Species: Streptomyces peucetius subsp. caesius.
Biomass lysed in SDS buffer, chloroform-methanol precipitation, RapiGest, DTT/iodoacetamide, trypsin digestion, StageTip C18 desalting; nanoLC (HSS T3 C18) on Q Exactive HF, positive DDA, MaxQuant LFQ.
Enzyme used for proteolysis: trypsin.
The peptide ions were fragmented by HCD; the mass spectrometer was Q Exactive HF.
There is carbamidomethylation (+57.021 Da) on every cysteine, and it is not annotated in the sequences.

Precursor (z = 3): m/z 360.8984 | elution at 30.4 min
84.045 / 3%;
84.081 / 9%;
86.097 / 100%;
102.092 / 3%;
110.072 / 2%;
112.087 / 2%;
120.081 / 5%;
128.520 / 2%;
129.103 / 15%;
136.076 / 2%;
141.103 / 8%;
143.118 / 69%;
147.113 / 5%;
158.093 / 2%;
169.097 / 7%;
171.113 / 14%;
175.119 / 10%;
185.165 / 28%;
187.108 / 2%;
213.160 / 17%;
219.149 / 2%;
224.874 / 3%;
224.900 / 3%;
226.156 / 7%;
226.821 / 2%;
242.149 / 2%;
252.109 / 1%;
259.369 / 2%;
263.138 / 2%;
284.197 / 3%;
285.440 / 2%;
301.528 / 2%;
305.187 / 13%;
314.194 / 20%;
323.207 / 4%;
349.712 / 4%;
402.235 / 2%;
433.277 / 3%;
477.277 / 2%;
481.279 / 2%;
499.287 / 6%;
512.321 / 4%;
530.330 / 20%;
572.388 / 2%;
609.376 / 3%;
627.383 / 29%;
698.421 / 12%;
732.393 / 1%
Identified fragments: 147.113 [y1], 433.277 [y4], 530.330 [y5], 627.383 [y6], 314.194 [y6^2], 698.421 [y7], 349.712 [y7^2], 171.113 [b2], 284.197 [b3], 129.103 [y1-H2O], 187.108 [y2-NH3], 512.321 [y5-H2O], 609.376 [y6-H2O], 143.118 [a2], 141.103 [internal AP-CO], 169.097 [internal AP], 185.165 [internal IV-CO], 213.160 [internal IV], 226.156 [internal PK], 323.207 [internal PPK], 481.279 [internal PPKTG], 84.081 [imm K-NH3], 86.097 [imm L/I]
Ranking:
* GLIVAPPKTGK 99%
PTMs: none
Monoisotopic mass: 1079.6703 Da
Precursor error: +2.9 ppm
Share of listed intensity explained: 83%
Backbone bonds with an ion: 7 of 10
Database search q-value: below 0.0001
From protein: Transcription termination factor Rho (rho, A0ABY6IBZ3)
Protein positions: 432-442
Taxon: Streptomyces peucetius
Stretches of unproven order: G1-L2, K8-G10